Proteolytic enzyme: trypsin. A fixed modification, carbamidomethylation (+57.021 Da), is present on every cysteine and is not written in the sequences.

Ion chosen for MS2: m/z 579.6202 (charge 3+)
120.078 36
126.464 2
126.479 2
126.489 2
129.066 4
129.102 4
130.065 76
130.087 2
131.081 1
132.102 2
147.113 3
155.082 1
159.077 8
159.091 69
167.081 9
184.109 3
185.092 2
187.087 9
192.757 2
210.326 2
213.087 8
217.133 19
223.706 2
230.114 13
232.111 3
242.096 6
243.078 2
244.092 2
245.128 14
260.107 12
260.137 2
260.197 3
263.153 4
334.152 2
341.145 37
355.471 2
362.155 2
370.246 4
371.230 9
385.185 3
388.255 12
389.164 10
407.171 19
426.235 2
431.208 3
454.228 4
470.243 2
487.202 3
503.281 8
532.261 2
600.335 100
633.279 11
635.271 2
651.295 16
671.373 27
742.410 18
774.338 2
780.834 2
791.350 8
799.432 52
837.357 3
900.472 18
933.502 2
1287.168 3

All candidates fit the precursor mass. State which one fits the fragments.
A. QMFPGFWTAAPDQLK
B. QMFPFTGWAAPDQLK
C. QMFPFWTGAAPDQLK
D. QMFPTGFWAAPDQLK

C = QMFPFWTGAAPDQLK. Compare the matched b and y ions: 9 for A, 10 for B, 12 for C and 9 for D.

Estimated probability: 0.99
Assignments: {"y1": 147.113, "y2": 260.197, "y3": 388.255, "y4": 503.281, "y5": 600.335, "y6": 671.373, "y7": 742.410, "y8": 799.432, "y9": 900.472, "b2": 260.107, "b3": 407.171, "b5": 651.295, "y1-18": 129.102, "y1-17": 130.087, "y3-18": 370.246, "y3-17": 371.230, "b2-18": 242.096, "b2-17": 243.078, "b3-18": 389.164, "b4-17": 487.202, "b5-18": 633.279, "a2": 232.111, "internal GA": 129.066, "internal TG-28": 131.081, "internal TG": 159.077, "internal PD-28": 185.092, "internal PD": 213.087, "internal FP-28": 217.133, "internal TGA": 230.114, "internal DQ": 244.092, "internal FP": 245.128, "internal PDQ": 341.145, "internal PFW": 431.208, "internal PDQL": 454.228, "W immonium": 159.091}